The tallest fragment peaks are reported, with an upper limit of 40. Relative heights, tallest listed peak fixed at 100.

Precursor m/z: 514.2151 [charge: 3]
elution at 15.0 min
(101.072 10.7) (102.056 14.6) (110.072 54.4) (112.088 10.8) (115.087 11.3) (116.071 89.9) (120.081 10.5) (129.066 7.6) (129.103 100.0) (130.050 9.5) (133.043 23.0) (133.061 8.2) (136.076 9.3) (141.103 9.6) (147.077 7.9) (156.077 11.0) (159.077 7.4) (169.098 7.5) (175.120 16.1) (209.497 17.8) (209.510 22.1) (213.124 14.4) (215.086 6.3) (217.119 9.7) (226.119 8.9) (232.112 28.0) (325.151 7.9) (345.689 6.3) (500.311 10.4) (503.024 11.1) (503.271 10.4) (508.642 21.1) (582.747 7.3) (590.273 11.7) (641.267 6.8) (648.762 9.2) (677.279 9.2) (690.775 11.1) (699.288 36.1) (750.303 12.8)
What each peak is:
- 116.071: y1
- 217.119: y2
- 590.273: y5
- 750.303: y6
- 641.267: y10^2+
- 582.747: b9^2+
- 133.043: a1
- 232.112: a2
- 112.088: Imm-R-17
Putative IDs:
1. C[Carbamidomethyl]VRC[Carbamidomethyl]TNC[Carbamidomethyl]GRC[Carbamidomethyl]TP (high, 99%)
PTMs: carbamidomethylation on C1, carbamidomethylation on C4, carbamidomethylation on C7 and carbamidomethylation on C10 | Calculated mass: 1539.6163 Da | Error: +4.6 ppm | Share of listed intensity explained: 29% | Bonds covered: 6 of 11 | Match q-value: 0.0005 | Protein's organism: Macrostomum lignano

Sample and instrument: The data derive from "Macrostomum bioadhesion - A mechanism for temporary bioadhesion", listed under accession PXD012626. The sample analysed here came from Macrostomum lignano. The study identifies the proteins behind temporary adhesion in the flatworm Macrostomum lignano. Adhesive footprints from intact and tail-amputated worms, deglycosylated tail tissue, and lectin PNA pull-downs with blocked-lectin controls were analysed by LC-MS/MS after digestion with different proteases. Experimental condition: strain: DV1; material: tail tissue; extract: deglycosylated. Digest: Lys-N. Acquisition: HCD on Q Exactive.